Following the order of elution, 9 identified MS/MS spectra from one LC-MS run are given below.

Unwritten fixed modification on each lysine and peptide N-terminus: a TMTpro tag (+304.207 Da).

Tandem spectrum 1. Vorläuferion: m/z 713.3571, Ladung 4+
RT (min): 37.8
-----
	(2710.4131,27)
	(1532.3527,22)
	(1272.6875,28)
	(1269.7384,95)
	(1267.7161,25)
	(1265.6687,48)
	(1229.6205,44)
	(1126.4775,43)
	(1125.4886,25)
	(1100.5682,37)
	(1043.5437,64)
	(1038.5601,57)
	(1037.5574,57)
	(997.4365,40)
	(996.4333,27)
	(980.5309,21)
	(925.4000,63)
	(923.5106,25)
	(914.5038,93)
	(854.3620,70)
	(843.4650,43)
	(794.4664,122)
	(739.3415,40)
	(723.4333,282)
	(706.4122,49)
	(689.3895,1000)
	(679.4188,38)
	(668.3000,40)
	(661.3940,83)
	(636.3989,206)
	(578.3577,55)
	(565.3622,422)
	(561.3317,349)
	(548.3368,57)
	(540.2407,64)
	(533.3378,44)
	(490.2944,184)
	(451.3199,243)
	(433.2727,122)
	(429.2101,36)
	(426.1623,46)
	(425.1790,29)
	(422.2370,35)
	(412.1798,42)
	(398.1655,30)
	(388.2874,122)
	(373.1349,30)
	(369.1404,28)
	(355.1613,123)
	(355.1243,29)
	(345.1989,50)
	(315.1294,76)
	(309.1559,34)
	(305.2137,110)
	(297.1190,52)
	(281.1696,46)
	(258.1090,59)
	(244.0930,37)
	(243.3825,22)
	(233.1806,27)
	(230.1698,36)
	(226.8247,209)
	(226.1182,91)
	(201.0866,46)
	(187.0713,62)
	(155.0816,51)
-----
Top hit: QGAQPGAEGQQADAAEGGEASANK (confident)
Mods: only the fixed ones | Intensity explained: 74% | Bond coverage: 16 of 23 | Protein: Chaperone protein DnaK (dnaK, Q6MNF8)
Interpreted peaks:
b4	689.39
y2	565.36
b3	561.33
y4	723.43
y1	451.32
y3	636.40
b2	490.29
internal PGAE	355.16
b1	433.27
y5	794.47
intact tag	305.21
b7	914.50
internal QP	226.12
a4	661.39
internal EGQ	315.13
internal PGAEGQ	540.24
b8	1043.54
internal EG	187.07
internal GAE	258.11
y8 isotope	1038.56
y2-NH3	548.34
y8	1037.56
internal EGQ-H2O	297.12
internal PG	155.08
y4-NH3	706.41
internal AE	201.09
a3	533.34
b6	843.47
internal PGAEG	412.18
internal EGG	244.09
b9	1100.57
internal EGGE	373.13
y6	923.51
y7	980.53

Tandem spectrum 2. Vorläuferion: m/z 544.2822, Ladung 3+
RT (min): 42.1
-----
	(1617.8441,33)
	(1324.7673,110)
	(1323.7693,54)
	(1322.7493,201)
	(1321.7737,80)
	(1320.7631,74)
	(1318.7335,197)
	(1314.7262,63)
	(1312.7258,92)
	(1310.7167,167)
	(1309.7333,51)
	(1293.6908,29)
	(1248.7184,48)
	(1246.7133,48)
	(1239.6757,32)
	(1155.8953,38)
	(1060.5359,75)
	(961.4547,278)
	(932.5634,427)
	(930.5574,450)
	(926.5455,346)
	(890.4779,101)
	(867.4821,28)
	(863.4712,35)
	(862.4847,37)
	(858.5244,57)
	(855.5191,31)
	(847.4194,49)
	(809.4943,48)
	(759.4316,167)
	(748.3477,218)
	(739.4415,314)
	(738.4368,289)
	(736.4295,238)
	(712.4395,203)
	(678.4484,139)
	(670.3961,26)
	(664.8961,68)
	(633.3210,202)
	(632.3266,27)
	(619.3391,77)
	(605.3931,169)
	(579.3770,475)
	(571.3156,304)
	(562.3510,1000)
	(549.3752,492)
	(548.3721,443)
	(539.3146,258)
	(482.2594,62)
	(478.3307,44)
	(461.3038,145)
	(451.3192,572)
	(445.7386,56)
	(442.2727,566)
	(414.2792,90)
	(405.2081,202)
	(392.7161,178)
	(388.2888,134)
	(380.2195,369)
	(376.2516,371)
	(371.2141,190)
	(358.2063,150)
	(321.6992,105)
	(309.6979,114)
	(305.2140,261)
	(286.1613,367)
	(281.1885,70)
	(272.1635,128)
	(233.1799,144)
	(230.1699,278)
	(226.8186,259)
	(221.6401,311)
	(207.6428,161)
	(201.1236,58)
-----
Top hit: HEVGGVDIDTER (confident)
Mods: only the fixed ones | Intensity explained: 23% | Bond coverage: 7 of 11 | Protein: MCP chemotaxis protein (MCP, Q6MKA3)
Interpreted peaks:
b1	442.27
b2^2	286.16
b1^2	221.64
b2	571.32
y9	961.45
intact tag	305.21
y6	748.35
y3	405.21
y5	633.32
b5^2	392.72
a1	414.28
y10	1060.54
y7	847.42

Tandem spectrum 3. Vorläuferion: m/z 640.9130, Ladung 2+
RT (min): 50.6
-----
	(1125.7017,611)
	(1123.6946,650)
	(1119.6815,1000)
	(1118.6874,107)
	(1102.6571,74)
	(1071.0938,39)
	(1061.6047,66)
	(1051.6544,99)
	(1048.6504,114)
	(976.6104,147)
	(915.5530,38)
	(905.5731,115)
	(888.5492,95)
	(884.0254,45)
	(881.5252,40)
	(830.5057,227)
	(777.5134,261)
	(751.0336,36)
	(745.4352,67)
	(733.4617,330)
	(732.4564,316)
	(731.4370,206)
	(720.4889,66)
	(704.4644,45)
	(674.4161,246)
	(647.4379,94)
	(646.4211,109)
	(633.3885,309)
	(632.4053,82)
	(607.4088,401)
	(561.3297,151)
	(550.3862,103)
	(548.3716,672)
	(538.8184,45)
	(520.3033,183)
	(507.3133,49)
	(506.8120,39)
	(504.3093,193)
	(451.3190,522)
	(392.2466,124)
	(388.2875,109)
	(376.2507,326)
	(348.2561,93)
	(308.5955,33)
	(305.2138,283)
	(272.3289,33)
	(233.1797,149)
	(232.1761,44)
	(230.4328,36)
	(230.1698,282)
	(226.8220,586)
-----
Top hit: AQGLGVK (confident)
Mods: only the fixed ones | Intensity explained: 34% | Bond coverage: 6 of 6 | Protein: DNA ligase (ligA, Q6MRL9)
Interpreted peaks:
y1	451.32
y3	607.41
b1	376.25
intact tag	305.21
y5	777.51
b4	674.42
b6	830.51
b5	731.44
b2	504.31
b3	561.33
y6	905.57
a4	646.42
y2	550.39
y6-NH3	888.55
a1	348.26
y4	720.49

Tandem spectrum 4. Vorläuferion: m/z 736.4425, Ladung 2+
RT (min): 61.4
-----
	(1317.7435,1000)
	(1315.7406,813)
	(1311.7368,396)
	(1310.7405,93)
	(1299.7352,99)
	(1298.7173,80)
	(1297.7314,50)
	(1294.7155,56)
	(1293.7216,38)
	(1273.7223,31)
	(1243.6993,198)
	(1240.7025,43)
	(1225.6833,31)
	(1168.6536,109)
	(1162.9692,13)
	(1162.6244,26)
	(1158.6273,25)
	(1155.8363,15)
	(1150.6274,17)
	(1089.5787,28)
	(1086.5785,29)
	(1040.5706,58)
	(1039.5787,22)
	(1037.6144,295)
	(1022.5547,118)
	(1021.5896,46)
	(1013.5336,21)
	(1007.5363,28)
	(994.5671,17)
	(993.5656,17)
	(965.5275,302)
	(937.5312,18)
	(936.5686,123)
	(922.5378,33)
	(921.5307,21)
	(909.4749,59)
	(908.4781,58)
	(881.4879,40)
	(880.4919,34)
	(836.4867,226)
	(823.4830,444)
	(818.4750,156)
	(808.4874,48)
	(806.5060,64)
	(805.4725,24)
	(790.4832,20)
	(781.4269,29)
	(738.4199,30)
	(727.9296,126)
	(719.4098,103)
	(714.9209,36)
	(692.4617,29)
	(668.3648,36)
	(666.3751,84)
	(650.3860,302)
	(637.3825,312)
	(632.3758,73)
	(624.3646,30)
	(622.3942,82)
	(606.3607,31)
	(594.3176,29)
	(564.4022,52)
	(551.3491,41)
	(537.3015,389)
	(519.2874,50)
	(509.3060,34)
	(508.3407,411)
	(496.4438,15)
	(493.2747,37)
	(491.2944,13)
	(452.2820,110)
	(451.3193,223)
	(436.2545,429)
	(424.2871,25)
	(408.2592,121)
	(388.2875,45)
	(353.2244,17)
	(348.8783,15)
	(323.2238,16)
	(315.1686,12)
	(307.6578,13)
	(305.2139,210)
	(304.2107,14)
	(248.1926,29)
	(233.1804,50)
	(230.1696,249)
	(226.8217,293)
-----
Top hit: FVDNQLK (fairly confident)
Mods: only the fixed ones | Intensity explained: 11% | Bond coverage: 6 of 6 | Protein: Cell division inhibitor SULA (sulA, Q6ML18)
Interpreted peaks:
y1	451.32
intact tag	305.21
precursor-NH3^2	727.93
b1	452.28
b3	666.38
y4	806.51
b5 isotope	909.47
b5	908.48
y2	564.40
b2	551.35
y3	692.46
a1	424.29
y5	921.53
Likely interfering peptide: MTISVEGK (2+), giving y2 508.34, b2 537.30, y3 637.38, b3 650.39, y5 823.48, b5 836.49, y6 936.57, b6 965.53, b7 1022.55, y7 1037.61

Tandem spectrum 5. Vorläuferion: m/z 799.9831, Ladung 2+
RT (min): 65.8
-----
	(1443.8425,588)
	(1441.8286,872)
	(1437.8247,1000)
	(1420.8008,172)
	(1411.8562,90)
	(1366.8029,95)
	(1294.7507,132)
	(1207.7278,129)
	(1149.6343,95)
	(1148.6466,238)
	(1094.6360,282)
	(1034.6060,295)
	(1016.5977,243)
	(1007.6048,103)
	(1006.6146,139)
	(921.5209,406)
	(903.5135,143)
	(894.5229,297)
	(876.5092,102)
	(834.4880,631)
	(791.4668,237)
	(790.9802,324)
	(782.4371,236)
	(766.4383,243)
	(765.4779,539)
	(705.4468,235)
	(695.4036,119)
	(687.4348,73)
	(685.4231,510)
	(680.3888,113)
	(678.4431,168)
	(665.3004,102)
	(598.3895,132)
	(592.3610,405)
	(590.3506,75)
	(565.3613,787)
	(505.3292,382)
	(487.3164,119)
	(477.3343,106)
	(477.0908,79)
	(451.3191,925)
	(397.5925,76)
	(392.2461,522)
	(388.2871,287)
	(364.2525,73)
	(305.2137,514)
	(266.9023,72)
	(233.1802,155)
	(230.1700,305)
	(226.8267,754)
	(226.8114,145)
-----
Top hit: SISLESINK (confident)
Mods: only the fixed ones | Intensity explained: 57% | Bond coverage: 8 of 8 | Protein: ABC-type antimicrobial peptide transporter, ATPase component (Bd1111, Q6MNW9)
Interpreted peaks:
y1	451.32
y2	565.36
b5	834.49
y4	765.48
b1	392.25
intact tag	305.21
b6	921.52
b3	592.36
b2	505.33
precursor-H2O^2	790.98
y5	894.52
b7	1034.61
y7	1094.64
b7-H2O	1016.60
b8	1148.65
precursor-NH3^2	791.47
b4	705.45
y3	678.44
b6-H2O	903.51
a7	1006.61
y8	1207.73
b2-H2O	487.32
a2	477.33
y6	1007.60
y5-H2O	876.51
a1	364.25
b4-H2O	687.43

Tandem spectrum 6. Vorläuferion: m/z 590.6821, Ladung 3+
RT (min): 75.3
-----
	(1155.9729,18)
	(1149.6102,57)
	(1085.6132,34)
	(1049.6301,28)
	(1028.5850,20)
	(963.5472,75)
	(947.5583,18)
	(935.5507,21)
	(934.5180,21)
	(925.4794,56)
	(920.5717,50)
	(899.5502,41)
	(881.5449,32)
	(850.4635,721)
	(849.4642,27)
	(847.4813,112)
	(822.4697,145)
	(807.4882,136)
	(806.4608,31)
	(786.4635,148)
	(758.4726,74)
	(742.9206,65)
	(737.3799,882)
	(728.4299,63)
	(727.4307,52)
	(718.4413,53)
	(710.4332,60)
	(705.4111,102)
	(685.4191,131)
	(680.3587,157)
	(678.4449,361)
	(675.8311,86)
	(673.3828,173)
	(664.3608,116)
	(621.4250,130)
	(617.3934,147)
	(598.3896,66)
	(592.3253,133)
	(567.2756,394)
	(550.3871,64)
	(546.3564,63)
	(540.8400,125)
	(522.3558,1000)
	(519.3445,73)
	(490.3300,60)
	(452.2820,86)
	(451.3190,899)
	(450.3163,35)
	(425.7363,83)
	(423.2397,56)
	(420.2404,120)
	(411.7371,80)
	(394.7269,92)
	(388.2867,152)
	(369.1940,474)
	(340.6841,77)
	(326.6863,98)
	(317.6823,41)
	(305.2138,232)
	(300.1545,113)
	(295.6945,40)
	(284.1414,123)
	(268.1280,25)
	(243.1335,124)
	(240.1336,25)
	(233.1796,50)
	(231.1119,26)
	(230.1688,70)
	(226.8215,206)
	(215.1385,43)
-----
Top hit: DM(ox)IGILEGVAK (confident)
Mods: oxidation on M2 | Intensity explained: 62% | Bond coverage: 10 of 10 | Protein: Chaperonin GroEL (groEL, Q6MRI1)
Interpreted peaks:
y2	522.36
y1	451.32
b4	737.38
b5	850.46
b2	567.28
y4	678.44
intact tag	305.21
b4-CH4SO	673.38
b3	680.36
b5-CH4SO	786.46
a5	822.47
y5	807.49
y3	621.43
internal LE	243.13
b1	420.24
internal LEG	300.15
b6	963.55
b8	1149.61
y6	920.57
internal LE-CO	215.14
b6-CH4SO	899.55
b8-CH4SO	1085.61
a6	935.55

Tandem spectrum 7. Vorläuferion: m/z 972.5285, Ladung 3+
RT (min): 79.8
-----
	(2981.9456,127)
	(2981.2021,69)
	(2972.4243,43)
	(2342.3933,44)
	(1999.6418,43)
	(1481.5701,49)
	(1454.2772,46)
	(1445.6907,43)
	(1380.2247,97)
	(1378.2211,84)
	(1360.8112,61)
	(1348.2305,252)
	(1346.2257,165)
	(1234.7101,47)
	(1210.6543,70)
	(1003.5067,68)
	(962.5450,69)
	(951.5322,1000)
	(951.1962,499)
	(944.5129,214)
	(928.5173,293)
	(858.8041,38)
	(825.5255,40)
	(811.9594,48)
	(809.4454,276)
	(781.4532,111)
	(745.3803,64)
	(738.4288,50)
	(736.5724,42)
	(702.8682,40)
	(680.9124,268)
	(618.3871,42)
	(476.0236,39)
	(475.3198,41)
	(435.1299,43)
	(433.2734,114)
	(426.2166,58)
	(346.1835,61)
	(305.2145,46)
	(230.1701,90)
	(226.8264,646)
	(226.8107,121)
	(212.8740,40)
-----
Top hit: QGM(ox)VDESLLFDKPATSLIGNR (fairly confident)
Mods: oxidation on M3 | Intensity explained: 43% | Bond coverage: 6 of 20 | Protein: Survival protein SurA (surA, Q6MRQ7)
Interpreted peaks:
precursor-CH4SO^3 isotope	951.53
precursor-CH4SO^3	951.20
y9	928.52
y10^2	680.91
b1	433.27
y3	346.18
y10	1360.81
y11^2	738.43
y12^2	811.96
intact tag	305.21

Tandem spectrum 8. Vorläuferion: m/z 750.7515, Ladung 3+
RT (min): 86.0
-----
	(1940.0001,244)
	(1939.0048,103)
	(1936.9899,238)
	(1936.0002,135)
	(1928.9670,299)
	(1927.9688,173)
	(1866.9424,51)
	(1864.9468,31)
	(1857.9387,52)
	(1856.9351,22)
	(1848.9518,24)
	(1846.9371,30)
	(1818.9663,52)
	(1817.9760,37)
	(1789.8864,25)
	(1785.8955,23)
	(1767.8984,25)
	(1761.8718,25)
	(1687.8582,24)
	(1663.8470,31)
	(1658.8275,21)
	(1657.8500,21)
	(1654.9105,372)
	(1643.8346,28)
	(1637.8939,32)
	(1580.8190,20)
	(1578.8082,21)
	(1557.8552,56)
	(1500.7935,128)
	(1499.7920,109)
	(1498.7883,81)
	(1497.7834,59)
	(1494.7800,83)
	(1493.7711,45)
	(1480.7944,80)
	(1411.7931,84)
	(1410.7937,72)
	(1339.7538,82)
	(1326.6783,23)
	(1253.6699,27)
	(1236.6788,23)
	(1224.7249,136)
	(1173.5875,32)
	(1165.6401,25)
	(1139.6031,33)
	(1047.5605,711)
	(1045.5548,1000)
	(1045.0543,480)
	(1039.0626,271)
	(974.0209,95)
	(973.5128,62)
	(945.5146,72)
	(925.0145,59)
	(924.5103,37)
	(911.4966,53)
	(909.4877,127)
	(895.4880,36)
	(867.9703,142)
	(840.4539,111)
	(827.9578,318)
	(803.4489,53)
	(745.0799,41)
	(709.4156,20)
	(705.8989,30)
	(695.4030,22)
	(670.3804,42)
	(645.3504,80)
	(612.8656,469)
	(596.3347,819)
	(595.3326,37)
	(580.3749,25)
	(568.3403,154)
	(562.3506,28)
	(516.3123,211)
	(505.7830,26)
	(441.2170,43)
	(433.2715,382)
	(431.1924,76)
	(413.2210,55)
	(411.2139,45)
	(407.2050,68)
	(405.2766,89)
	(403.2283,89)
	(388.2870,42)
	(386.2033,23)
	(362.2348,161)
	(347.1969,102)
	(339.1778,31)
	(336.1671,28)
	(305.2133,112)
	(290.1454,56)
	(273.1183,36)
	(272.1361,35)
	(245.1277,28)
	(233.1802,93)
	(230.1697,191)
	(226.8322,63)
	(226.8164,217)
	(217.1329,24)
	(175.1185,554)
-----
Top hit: GAYPFADFKEIIDR (confident)
Mods: only the fixed ones | Intensity explained: 47% | Bond coverage: 13 of 13 | Protein: Disulfide interchange protein (Bd0789, Q6MPQ8)
Interpreted peaks:
b3	596.33
y1	175.12
y7^2	612.87
b2	433.27
y11	1654.91
y11^2	827.96
y4	516.31
b1	362.23
a3	568.34
b10^2	867.97
y7	1224.72
y12^2	909.49
intact tag	305.21
b5	840.45
a2	405.28
y3	403.23
y9 isotope	1411.79
y8	1339.75
y5	645.35
internal PFAD	431.19
y9	1410.79
b11^2 isotope	925.01
y2	290.15
y10	1557.86
b9^2	803.45
b6	911.50
y12 isotope	1818.97
y8^2	670.38
precursor-NH3^3	745.08
b11^2	924.51
y12	1817.98
y2-NH3	273.12
y2-H2O	272.14
y11-NH3	1637.89
b8	1173.59
y9^2	705.90
internal PF	245.13
internal KE	562.35
internal FK	580.37
internal PF-CO	217.13
y3-NH3	386.20
internal DFK	695.40
internal FKE	709.42

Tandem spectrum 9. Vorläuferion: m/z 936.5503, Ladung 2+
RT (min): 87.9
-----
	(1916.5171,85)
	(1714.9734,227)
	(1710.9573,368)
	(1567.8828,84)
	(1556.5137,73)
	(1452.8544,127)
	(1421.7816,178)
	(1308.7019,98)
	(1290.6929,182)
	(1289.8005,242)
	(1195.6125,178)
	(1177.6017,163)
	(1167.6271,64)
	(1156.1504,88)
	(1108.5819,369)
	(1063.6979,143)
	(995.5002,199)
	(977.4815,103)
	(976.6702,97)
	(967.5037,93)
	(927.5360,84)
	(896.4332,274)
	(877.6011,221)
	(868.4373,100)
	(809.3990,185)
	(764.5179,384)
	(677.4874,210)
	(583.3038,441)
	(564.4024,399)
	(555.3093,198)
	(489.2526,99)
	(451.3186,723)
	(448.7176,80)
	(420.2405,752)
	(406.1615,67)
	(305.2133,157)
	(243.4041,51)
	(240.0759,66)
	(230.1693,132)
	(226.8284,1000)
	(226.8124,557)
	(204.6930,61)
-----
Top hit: DYPESVLSLIK (confident)
Mods: only the fixed ones | Intensity explained: 66% | Bond coverage: 9 of 10 | Protein: Uncharacterized protein (Bd0991, Q6MP73)
Interpreted peaks:
b1	420.24
y1	451.32
b2	583.30
y2	564.40
y4	764.52
b7	1108.58
b5	896.43
y9	1289.80
y5	877.60
y3	677.49
b6	995.50
a2	555.31
b4	809.40
b9-H2O	1290.69
b8	1195.61
b10	1421.78
b8-H2O	1177.60
intact tag	305.21
y7	1063.70
y10	1452.85
b6-H2O	977.48
a5	868.44
b9	1308.70
y6	976.67
a6	967.50

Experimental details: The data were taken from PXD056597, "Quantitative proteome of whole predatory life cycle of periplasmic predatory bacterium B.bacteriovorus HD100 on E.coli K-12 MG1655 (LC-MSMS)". In terms of species, the sample is from Bdellovibrio bacteriovorus HD100. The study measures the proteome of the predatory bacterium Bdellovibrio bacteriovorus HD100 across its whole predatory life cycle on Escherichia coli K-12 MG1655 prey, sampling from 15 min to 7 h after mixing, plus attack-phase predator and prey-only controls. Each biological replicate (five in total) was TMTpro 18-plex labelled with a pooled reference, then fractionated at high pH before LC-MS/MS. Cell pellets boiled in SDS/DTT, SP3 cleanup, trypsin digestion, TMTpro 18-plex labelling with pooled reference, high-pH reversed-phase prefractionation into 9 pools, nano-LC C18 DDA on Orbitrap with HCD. Sample details: strain: HD100 and K-12 MG1655; material: cell pellet; genotype: wild type; medium: Ca/HEPES buffer. The proteins were cleaved with trypsin. The experiment used Orbitrap Fusion Lumos as its mass spectrometer.